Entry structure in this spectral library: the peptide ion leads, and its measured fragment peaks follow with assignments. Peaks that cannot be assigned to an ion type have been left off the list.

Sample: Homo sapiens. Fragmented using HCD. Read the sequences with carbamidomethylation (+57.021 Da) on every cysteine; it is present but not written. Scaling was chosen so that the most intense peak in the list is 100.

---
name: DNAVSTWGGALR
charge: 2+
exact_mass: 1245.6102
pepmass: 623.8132
peakList:
- mz: 143.118
  intensity: 2
  ion: "int(AV-CO)"
- mz: 158.093
  intensity: 1
  ion: "y1-NH3"
- mz: 159.092
  intensity: 3
  ion: "immonium W"
- mz: 171.113
  intensity: 3
  ion: "int(AV)"
- mz: 175.119
  intensity: 11
  ion: "y1"
- mz: 186.088
  intensity: 1
  ion: "int(NA)"
- mz: 202.083
  intensity: 3
  ion: "a2"
- mz: 212.067
  intensity: 5
  ion: "b2-H2O"
- mz: 213.051
  intensity: 3
  ion: "b2-NH3"
- mz: 230.078
  intensity: 54
  ion: "b2"
- mz: 242.150
  intensity: 12
  ion: "int(GAL)"
- mz: 271.177
  intensity: 1
  ion: "y2-NH3"
- mz: 273.120
  intensity: 5
  ion: "a3"
- mz: 283.104
  intensity: 3
  ion: "b3-H2O"
- mz: 284.087
  intensity: 2
  ion: "b3-NH3"
- mz: 288.203
  intensity: 3
  ion: "y2"
- mz: 301.115
  intensity: 62
  ion: "b3"
- mz: 372.188
  intensity: 4
  ion: "a4"
- mz: 383.158
  intensity: 2
  ion: "b4-NH3"
- mz: 400.183
  intensity: 6
  ion: "b4"
- mz: 416.261
  intensity: 3
  ion: "y4"
- mz: 473.284
  intensity: 21
  ion: "y5"
- mz: 642.331
  intensity: 1
  ion: "y6-NH3"
- mz: 659.363
  intensity: 21
  ion: "y6"
- mz: 760.411
  intensity: 21
  ion: "y7"
- mz: 829.429
  intensity: 3
  ion: "y8-H2O"
- mz: 847.443
  intensity: 100
  ion: "y8"
- mz: 928.499
  intensity: 1
  ion: "y9-H2O"
- mz: 946.511
  intensity: 31
  ion: "y9"
- mz: 1017.550
  intensity: 10
  ion: "y10"
Conf.: secure, 99%